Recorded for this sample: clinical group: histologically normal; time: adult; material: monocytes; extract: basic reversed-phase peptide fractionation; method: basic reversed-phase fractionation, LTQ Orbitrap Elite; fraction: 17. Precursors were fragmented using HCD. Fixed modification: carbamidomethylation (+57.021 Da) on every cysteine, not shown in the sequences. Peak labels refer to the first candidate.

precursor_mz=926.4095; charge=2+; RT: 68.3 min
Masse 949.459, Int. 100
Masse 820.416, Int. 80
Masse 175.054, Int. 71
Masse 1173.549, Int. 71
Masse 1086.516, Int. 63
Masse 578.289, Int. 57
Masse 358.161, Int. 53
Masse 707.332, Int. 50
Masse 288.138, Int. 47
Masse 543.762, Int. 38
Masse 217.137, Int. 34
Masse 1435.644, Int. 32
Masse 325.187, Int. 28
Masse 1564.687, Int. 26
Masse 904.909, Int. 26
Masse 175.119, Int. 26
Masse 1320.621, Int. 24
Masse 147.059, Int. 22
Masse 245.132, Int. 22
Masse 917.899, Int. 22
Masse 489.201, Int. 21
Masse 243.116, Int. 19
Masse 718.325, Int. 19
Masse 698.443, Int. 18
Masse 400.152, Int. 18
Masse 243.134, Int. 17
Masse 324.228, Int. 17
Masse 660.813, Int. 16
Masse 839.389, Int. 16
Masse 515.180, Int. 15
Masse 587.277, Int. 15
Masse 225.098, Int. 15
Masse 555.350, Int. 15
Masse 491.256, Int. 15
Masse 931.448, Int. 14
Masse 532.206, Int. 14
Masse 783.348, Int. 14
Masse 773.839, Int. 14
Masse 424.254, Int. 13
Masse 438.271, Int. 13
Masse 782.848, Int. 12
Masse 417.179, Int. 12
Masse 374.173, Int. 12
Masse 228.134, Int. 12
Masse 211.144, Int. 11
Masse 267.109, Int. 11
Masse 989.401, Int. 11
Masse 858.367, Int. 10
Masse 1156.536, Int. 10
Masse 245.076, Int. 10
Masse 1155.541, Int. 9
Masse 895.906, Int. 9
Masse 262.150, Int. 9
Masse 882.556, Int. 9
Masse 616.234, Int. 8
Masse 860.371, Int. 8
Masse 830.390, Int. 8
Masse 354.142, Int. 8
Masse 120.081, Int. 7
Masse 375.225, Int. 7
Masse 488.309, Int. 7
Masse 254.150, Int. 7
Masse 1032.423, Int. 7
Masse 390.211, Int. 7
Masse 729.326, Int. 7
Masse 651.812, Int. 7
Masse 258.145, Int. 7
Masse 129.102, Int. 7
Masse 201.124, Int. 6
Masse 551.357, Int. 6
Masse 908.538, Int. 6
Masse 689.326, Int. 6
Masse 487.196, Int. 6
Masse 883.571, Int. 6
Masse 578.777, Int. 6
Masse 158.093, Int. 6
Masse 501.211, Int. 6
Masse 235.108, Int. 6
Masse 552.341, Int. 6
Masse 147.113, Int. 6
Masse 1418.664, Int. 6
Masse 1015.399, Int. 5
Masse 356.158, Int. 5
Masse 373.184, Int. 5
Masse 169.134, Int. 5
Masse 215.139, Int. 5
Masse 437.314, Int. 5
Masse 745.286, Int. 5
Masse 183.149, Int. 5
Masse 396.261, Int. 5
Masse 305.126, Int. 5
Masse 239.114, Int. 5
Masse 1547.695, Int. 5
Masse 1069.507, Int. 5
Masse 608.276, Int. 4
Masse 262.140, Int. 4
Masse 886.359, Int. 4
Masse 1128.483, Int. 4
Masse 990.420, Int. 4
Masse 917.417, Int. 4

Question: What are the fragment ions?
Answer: 175.119 is y1 +R, 262.150 is y2 +S, 390.211 is y3 +Q, 491.256 is y4 +T, 578.289 is y5 +S, 707.332 is y6 +E, 820.416 is y7 +L, 949.459 is y8 +E, 1086.516 is y9 +H, 543.762 is y9^2, 1173.549 is y10 +S, 587.277 is y10^2, 1320.621 is y11 +F, 660.813 is y11^2, 1435.644 is y12 +D, 718.325 is y12^2, 1564.687 is y13 +E, 782.848 is y13^2, 839.389 is y14^2 +L, 175.054 is b1 +[Carbamyl]-M, 288.138 is b2 +L, 417.179 is b3 +E, 532.206 is b4 +D, 158.093 is y1-NH3, 373.184 is y3-NH3, 689.326 is y6-H2O, 931.448 is y8-H2O, 1155.541 is y10-H2O, 651.812 is y11-H2O^2, 773.839 is y13-H2O^2, 830.390 is y14-H2O^2, 147.059 is a1, 917.899 is prec-NH3^2, 215.139 is LE-CO internal, 225.098 is SH internal, 235.108 is FS internal, 239.114 is HE-CO internal, 243.134 is LE internal, 245.076 is ED internal, 267.109 is HE internal, 354.142 is SHE internal, 358.161 is LED internal, 487.196 is DFSH internal, 501.211 is FSHE internal, 120.081 is imm. F, 783.348 is y13^2 M+1, 1156.536 is y10-H2O M+1

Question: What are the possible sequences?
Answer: [Carbamyl]-MLEDFSHELESTQSR [0.99]

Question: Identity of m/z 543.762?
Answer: The ion y9^2 gives the peak at m/z 543.762; it corresponds to the last 9 residues (HELESTQSR), charge 2+.